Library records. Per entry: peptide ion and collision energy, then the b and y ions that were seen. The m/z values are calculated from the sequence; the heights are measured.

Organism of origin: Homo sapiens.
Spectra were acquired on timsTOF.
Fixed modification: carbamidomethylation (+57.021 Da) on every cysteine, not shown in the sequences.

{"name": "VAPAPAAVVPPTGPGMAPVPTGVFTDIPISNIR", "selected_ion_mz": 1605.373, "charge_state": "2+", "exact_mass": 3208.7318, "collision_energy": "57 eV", "Mz": [776.466,507.293,677.398,578.330,699.415,812.499,970.572,927.526,1680.914,1529.832], "height": [1.00,0.63,0.55,0.51,0.47,0.38,0.36,0.34,0.23,0.20], "ion": ["b9","b6","b8","b7","y6","y7","b11","y8","b19","y14"]}

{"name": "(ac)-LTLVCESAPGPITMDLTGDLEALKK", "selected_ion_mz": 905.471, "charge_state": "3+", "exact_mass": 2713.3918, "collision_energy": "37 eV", "Mz": [1123.556,469.302,899.985,935.503,370.234,1229.632,979.019,388.292,588.372,1434.751,758.375,845.407,667.355,459.329,257.150,544.322,822.948,717.879,916.444,1087.636,1280.156,1173.090,974.552,1043.540,851.458,629.333,701.456,1512.744,1202.663,1280.656,1167.571,275.208,1333.703,873.504], "height": [1.00,0.94,0.67,0.50,0.44,0.40,0.38,0.28,0.27,0.26,0.25,0.25,0.23,0.23,0.22,0.21,0.21,0.21,0.18,0.18,0.17,0.17,0.16,0.16,0.15,0.15,0.14,0.14,0.14,0.12,0.11,0.10,0.10,0.09], "ion": ["y21(2+)","b4","y17(2+)","y18(2+)","b3","y23(2+)","y19(2+)","y3","y5","y13","b6","b7","y12(2+)","y4","b2","y10(2+)","y15(2+)","y13(2+)","b8","y10","y24(2+)","y22(2+)","y9","y20(2+)","y16(2+)","b5","y6","b14","y11","b12","b11","y2","y12","y8"]}

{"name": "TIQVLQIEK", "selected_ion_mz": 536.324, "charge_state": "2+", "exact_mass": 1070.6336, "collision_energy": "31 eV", "Mz": [343.198,729.451,630.382,276.155,857.509,517.298,555.350], "height": [1.00,0.92,0.83,0.80,0.79,0.77,0.52], "ion": ["b3","y6","y5","y2","y7","y4","b5"]}

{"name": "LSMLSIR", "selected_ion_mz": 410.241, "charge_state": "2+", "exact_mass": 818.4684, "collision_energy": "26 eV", "Mz": [706.392,619.360,488.319,332.164,288.203,375.235,445.248], "height": [1.00,0.86,0.75,0.38,0.33,0.27,0.15], "ion": ["y6","y5","y4","b3","y2","y3","b4"]}

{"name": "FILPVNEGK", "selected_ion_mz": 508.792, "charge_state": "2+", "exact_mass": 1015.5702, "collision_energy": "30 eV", "Mz": [643.341,756.425,447.220,333.177,870.472,869.509,261.160,374.244,546.288], "height": [1.00,0.69,0.27,0.12,0.12,0.08,0.07,0.05,0.03], "ion": ["y6","y7","y4","y3","b8","y8","b2","b3","y5"]}